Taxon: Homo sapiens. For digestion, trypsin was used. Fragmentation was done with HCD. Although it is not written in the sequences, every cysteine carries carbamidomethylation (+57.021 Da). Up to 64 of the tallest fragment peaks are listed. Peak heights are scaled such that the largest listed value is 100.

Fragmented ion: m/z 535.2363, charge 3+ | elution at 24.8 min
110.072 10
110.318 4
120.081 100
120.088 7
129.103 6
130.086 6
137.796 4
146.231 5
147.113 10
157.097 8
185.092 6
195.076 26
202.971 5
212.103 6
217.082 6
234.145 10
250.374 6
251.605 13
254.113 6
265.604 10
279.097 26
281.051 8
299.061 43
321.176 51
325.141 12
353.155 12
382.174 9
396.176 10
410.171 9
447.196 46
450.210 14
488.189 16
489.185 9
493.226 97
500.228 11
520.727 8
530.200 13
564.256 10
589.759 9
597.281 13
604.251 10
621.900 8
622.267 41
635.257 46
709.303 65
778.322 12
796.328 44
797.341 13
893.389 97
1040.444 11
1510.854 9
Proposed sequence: NPTNHFPSSEGDSSK (prob. 0.99)
Mods: none
Intensity explained: 73%
Bond coverage: 10 of 14
Protein: Bone morphogenetic protein 15 (BMP15, O95972)
Position in protein: 159-173
Order taken from the database: N1-P2, T3-H5, G11-D12
Assigned peaks:
110.072	imm(H)
120.081	imm(F)
129.103	y1-H2O+
130.086	y1-NH3+
147.113	y1+
157.097	PS-CO internal
185.092	PS internal
195.076	b2-NH3+
212.103	b2+
217.082	SE internal
234.145	y2+
321.176	y3+
353.155	TNH internal
396.176	b7-NH3++
410.171	b4-NH3+
447.196	y9++
450.210	PTNH internal
493.226	y5+
500.228	TNHF internal
520.727	y10++
564.256	b5+
597.281	PTNHF internal
604.251	y6-H2O+
622.267	y6+
709.303	y7+
778.322	y8-H2O+
796.328	y8+
893.389	y9+
1040.444	y10+